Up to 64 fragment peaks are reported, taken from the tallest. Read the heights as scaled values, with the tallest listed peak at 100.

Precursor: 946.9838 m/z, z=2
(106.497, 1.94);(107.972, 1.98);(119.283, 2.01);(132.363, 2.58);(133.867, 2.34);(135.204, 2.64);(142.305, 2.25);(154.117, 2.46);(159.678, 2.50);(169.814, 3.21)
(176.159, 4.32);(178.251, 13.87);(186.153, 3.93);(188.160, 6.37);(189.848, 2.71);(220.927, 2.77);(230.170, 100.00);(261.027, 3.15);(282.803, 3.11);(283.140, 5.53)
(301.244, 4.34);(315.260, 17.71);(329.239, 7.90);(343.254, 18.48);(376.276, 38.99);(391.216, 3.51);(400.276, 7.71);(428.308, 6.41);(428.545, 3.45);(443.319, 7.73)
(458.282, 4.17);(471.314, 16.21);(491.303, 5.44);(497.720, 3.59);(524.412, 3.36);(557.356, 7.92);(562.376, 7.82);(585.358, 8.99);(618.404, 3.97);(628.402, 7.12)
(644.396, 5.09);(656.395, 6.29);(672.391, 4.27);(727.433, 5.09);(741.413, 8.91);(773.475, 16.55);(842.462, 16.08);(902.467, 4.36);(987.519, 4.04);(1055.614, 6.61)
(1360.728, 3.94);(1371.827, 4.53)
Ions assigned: 230.170 (cleaved tag) | 283.140 (int PAN) | 315.260 (a(1)+) | 343.254 (b(1)+) | 376.276 (y(1)+) | 443.319 (a(2)+) | 471.314 (b(2)+) | 491.303 (y(2)+) | 585.358 (b(3)+) | 628.402 (a(4)+) | 656.395 (b(4)+) | 727.433 (b(5)+) | 842.462 (b(6)+) | 902.467 (y(6)-H2O+) | 987.519 (y(7)-CH4SO+)
Shortlist:
  (tmt)-LQNAADMPANM(ox)DK(tmt)	50%
  (tmt)-LQNAADM(ox)PANMDK(tmt)	45%
Positional isomers that this scan does not fully resolve.
Protein match: Cytosolic purine 5'-nucleotidase (NT5C2, P49902)
Residues: 9-21
Species: Homo sapiens
Neutral mass: 1891.953 Da

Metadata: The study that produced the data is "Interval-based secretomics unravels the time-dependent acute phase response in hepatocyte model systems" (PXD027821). Derived from Homo sapiens. Sample conditions: material: secretome (cell culture supernatant). Enzyme used for proteolysis: trypsin. What were the spectra measured on? Q Exactive.